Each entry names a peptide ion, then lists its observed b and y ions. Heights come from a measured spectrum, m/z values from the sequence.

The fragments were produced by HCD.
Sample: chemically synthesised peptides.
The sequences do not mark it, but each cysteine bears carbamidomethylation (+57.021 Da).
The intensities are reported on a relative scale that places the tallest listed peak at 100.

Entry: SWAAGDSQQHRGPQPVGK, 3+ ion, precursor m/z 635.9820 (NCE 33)
147.113 / 9 = y1+;
204.134 / 13 = y2+;
274.119 / 53 = b2+;
345.156 / 12 = b3+;
400.255 / 26 = y4+;
659.852 / 27 = y12++;
682.388 / 5 = y7+;
717.366 / 12 = y13++;
745.877 / 35 = y14++;
753.845 / 3 = b14++;
781.395 / 47 = y15++;
816.914 / 100 = y16++;
838.489 / 7 = y8+;
880.417 / 3 = b17++;
975.548 / 10 = y9+;
1103.607 / 4 = y10+

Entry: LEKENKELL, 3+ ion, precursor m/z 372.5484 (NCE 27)
132.102 / 43 = y1+;
243.134 / 15 = b2+;
245.186 / 14 = y2+;
371.229 / 4 = b3+;
371.708 / 8 = b6++;
436.230 / 23 = b7++;
437.256 / 35 = y7++;
492.772 / 100 = b8++;
500.271 / 4 = b4+;
501.777 / 84 = y8++;
614.314 / 10 = b5+;
616.366 / 8 = y5+;
742.409 / 13 = b6+;
745.409 / 17 = y6+;
871.452 / 14 = b7+

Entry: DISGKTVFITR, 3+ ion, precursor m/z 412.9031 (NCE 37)
175.119 / 36 = y1+;
229.118 / 8 = b2+;
276.167 / 27 = y2+;
316.150 / 1 = b3+;
389.251 / 34 = y3+;
432.769 / 3 = y7++;
461.279 / 3 = y8++;
504.795 / 2 = y9++;
536.319 / 75 = y4+;
602.314 / 6 = b6+;
635.388 / 57 = y5+;
701.383 / 2 = b7+;
736.435 / 100 = y6+;
864.530 / 4 = y7+;
921.552 / 2 = y8+

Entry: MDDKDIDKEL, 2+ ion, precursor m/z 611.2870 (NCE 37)
132.102 / 41 = y1+;
247.075 / 47 = b2+;
362.102 / 30 = b3+;
389.239 / 32 = y3+;
430.740 / 9 = y7++;
488.253 / 11 = y8++;
490.197 / 19 = b4+;
504.266 / 24 = y4+;
545.740 / 19 = b9++;
605.224 / 100 = b5+;
617.350 / 11 = y5+;
718.308 / 39 = b6+;
732.377 / 18 = y6+;
833.335 / 47 = b7+;
860.472 / 11 = y7+;
961.430 / 9 = b8+;
975.499 / 11 = y8+;
1090.526 / 15 = y9+

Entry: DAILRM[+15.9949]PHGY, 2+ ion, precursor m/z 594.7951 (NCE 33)
182.081 / 67 = y1+;
187.071 / 74 = b2+;
239.103 / 44 = y2+;
285.174 / 3 = b5++;
300.155 / 79 = b3+;
358.692 / 23 = b6++;
376.162 / 51 = y3+;
388.679 / 3 = y6++;
445.221 / 21 = y7++;
473.214 / 26 = y4+;
475.747 / 100 = b8++;
501.763 / 33 = y8++;
504.258 / 56 = b9++;
537.282 / 38 = y9++;
569.341 / 49 = b5+;
620.250 / 5 = y5+;
716.376 / 44 = b6+;
776.351 / 18 = y6+;
813.429 / 5 = b7+;
889.435 / 23 = y7+;
950.488 / 5 = b8+;
1002.519 / 5 = y8+

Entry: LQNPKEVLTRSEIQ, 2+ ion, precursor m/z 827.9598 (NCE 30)
147.076 / 23 = y1+;
242.150 / 100 = b2+;
260.160 / 18 = y2+;
356.193 / 50 = b3+;
590.346 / 5 = b10++;
601.841 / 23 = y10++;
632.336 / 9 = y5+;
650.367 / 82 = y11++;
698.383 / 59 = b12++;
707.388 / 82 = y12++;
710.383 / 14 = b6+;
733.384 / 27 = y6+;
754.925 / 59 = b13++;
771.418 / 18 = y13++;
809.452 / 9 = b7+;
846.468 / 45 = y7+;
922.536 / 5 = b8+;
945.536 / 45 = y8+;
1074.579 / 55 = y9+;
1202.674 / 18 = y10+;
1299.727 / 95 = y11+;
1395.759 / 9 = b12+;
1413.770 / 36 = y12+

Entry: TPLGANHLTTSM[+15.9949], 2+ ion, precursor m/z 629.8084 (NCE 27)
166.053 / 89 = y1+;
199.108 / 44 = b2+;
253.085 / 92 = y2+;
312.192 / 32 = b3+;
346.180 / 3 = b7++;
354.133 / 42 = y3+;
369.213 / 11 = b4+;
402.722 / 8 = b8++;
440.250 / 8 = b5+;
453.246 / 15 = b9++;
455.181 / 23 = y4+;
503.769 / 9 = b10++;
530.758 / 15 = y10++;
547.285 / 17 = b11++;
554.293 / 5 = b6+;
568.265 / 8 = y5+;
579.285 / 100 = y11++;
691.352 / 17 = b7+;
705.324 / 9 = y6+;
804.436 / 39 = b8+;
819.367 / 12 = y7+;
890.404 / 14 = y8+;
905.484 / 50 = b9+;
947.425 / 89 = y9+;
1006.532 / 30 = b10+;
1060.509 / 55 = y10+;
1093.564 / 24 = b11+;
1157.562 / 5 = y11+

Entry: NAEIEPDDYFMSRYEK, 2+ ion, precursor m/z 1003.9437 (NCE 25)
186.087 / 45 = b2+;
315.130 / 73 = b3+;
428.214 / 36 = b4+;
557.257 / 45 = b5+;
725.819 / 27 = y11++;
846.882 / 27 = y13++;
911.404 / 18 = y14++;
960.461 / 9 = y7+;
1123.524 / 27 = y8+;
1238.551 / 18 = y9+;
1450.631 / 100 = y11+;
1579.673 / 36 = y12+;
1692.757 / 9 = y13+

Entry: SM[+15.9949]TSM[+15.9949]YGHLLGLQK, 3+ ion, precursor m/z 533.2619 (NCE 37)
147.113 / 82 = y1+;
235.075 / 100 = b2+;
275.171 / 43 = y2+;
336.122 / 24 = b3+;
336.226 / 1 = y6++;
388.255 / 14 = y3+;
404.756 / 25 = y7++;
433.266 / 16 = y8++;
445.277 / 88 = y4+;
464.170 / 3 = b8++;
514.798 / 27 = y9++;
520.712 / 2 = b9++;
558.361 / 90 = y5+;
588.316 / 19 = y10++;
631.832 / 28 = y11++;
671.445 / 63 = y6+;
682.356 / 18 = y12++;
808.504 / 29 = y7+;
865.525 / 44 = y8+;
927.333 / 2 = b8+;
1028.589 / 33 = y9+;
1175.624 / 3 = y10+;
1210.523 / 1 = b11+;
1262.656 / 2 = y11+

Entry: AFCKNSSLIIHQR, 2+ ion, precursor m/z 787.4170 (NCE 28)
175.119 / 16 = y1+;
303.178 / 28 = y2+;
379.143 / 45 = b3+;
440.236 / 68 = y3+;
553.320 / 48 = y4+;
598.349 / 35 = y10++;
621.281 / 20 = b5+;
666.405 / 27 = y5+;
678.364 / 98 = y11++;
751.898 / 20 = y12++;
866.521 / 24 = y7+;
953.553 / 57 = y8+;
1021.514 / 11 = b9+;
1067.596 / 100 = y9+;
1134.598 / 24 = b10+;
1195.691 / 27 = y10+;
1271.656 / 19 = b11+

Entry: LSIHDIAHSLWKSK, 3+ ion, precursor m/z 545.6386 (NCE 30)
147.113 / 16 = y1+;
201.123 / 36 = b2+;
234.145 / 25 = y2+;
362.240 / 10 = y3+;
374.721 / 4 = y6++;
443.251 / 17 = y7++;
444.240 / 26 = b8++;
451.266 / 8 = b4+;
487.756 / 17 = b9++;
535.311 / 14 = y9++;
544.298 / 5 = b10++;
548.319 / 21 = y4+;
566.293 / 15 = b5+;
592.825 / 34 = y10++;
637.338 / 11 = b11++;
661.354 / 100 = y11++;
679.377 / 8 = b6+;
701.385 / 5 = b12++;
717.896 / 35 = y12++;
744.902 / 7 = b13++;
748.435 / 39 = y6+;
750.414 / 21 = b7+;
761.412 / 50 = y13++;
885.494 / 8 = y7+;
887.473 / 1 = b8+;
956.531 / 7 = y8+;
974.505 / 1 = b9+;
1069.615 / 6 = y9+;
1087.589 / 2 = b10+;
1184.642 / 5 = y10+

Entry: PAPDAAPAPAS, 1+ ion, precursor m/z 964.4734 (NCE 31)
169.097 / 22 = b2+;
274.140 / 92 = y3+;
381.177 / 19 = b4+;
442.230 / 88 = y5+;
452.214 / 31 = b5+;
513.267 / 21 = y6+;
523.251 / 100 = b6+;
620.304 / 15 = b7+;
691.341 / 37 = b8+;
796.384 / 30 = y9+

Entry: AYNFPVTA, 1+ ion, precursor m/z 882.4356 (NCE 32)
191.103 / 29 = y2+;
235.108 / 48 = b2+;
290.171 / 6 = y3+;
349.151 / 100 = b3+;
387.224 / 90 = y4+;
496.219 / 21 = b4+;
534.292 / 18 = y5+;
593.272 / 8 = b5+;
692.340 / 3 = b6+

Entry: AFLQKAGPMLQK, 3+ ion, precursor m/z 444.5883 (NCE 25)
147.113 / 5 = y1+;
219.113 / 24 = b2+;
275.171 / 3 = y2+;
308.678 / 4 = y5++;
332.197 / 2 = b3+;
388.255 / 3 = y3+;
436.755 / 15 = y8++;
500.784 / 16 = y9++;
519.296 / 2 = y4+;
557.326 / 100 = y10++;
616.349 / 5 = y5+;
630.860 / 17 = y11++;
673.370 / 11 = y6+;
716.409 / 1 = b7+;
744.407 / 18 = y7+;
872.502 / 17 = y8+